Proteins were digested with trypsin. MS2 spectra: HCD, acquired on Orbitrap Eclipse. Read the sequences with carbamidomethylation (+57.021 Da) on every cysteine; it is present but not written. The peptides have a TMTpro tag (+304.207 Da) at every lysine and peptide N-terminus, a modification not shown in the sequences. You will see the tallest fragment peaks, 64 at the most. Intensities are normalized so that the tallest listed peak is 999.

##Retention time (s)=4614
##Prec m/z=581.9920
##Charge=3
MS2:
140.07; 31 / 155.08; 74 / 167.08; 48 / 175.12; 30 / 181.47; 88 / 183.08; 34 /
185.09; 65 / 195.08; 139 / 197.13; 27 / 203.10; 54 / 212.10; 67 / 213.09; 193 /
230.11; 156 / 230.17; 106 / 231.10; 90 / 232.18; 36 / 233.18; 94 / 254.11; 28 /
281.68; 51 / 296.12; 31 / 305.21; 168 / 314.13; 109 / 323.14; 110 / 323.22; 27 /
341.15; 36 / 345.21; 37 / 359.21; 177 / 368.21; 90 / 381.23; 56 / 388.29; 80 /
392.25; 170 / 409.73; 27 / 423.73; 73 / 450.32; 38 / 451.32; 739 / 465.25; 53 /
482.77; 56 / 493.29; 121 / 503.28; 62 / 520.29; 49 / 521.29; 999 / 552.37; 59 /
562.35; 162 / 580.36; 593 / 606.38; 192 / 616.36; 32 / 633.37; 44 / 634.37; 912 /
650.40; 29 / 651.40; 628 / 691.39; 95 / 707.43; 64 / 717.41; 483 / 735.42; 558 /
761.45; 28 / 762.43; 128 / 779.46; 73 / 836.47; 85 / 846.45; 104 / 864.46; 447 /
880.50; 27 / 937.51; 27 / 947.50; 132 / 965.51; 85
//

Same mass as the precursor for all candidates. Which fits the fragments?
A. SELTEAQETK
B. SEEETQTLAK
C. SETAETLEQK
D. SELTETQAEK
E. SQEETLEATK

Answer: D, SELTETQAEK. Ion types: b and y; matched: 8 for A, 3 for B, 3 for C, 11 for D and 3 for E.

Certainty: firm, 99%
Interpreted peaks: 203.10 internal TE-CO | 212.10 internal TQ-H2O | 213.09 internal TE-H2O | 230.11 internal TQ | 231.10 internal TE | 281.68 y2-H2O++ | 305.21 intact tag | 381.23 y4-H2O++ | 392.25 b1+ | 451.32 y1+ | 493.29 a2+ | 503.28 b2-H2O+ | 521.29 b2+ | 562.35 y2-H2O+ | 580.36 y2+ | 606.38 a3+ | 616.36 b3-H2O+ | 634.37 b3+ | 651.40 y3+ | 707.43 a4+ | 717.41 b4-H2O+ | 735.42 b4+ | 761.45 y4-H2O+ | 762.43 y4-NH3+ | 779.46 y4+ | 836.47 a5+ | 846.45 b5-H2O+ | 864.46 b5+ | 880.50 y5+ | 937.51 a6+ | 947.50 b6-H2O+ | 965.51 b6+